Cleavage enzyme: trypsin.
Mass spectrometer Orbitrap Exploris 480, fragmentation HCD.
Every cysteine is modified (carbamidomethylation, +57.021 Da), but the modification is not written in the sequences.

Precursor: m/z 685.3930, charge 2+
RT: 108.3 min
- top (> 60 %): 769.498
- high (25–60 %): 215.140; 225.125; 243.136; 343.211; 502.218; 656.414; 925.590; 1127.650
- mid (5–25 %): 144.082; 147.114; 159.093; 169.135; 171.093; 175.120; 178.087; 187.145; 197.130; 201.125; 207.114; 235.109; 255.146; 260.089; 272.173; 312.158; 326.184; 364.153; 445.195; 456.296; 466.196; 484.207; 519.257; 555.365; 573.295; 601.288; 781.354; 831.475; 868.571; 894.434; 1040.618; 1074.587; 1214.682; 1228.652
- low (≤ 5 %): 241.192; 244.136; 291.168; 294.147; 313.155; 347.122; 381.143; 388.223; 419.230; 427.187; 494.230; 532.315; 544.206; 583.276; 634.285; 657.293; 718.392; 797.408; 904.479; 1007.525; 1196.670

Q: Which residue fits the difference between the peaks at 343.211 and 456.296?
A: It works out to 113.085, which fits leucine or isoleucine (L/I) (residue mass 113.084).

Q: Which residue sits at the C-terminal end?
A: Arginine, written R.

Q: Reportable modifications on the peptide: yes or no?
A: Yes, acetylation on the N-terminus.

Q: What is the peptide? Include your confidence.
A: (ac)-LSSDGVLTVIAPR
Confidence: high, 85%

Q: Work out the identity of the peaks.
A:
mz,ion
175.120,y1
201.125,internal TV
215.140,a2
225.125,b2-H2O
243.136,b2
255.146,y2-NH3
260.089,internal SDG
272.173,y2
312.158,b3-H2O
326.184,y3-NH3
343.211,y3
347.122,internal SSDG
427.187,b4-H2O
445.195,b4
456.296,y4
484.207,b5-H2O
502.218,b5
555.365,y5
573.295,a6
583.276,b6-H2O
601.288,b6
656.414,y6
769.498,y7
797.408,b8-H2O
868.571,y8
925.590,y9
1040.618,y10
1127.650,y11
1196.670,y12-H2O
1214.682,y12

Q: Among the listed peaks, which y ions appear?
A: y1, y2, y3, y4, y5, y6, y7, y8, y9, y10, y11 and y12.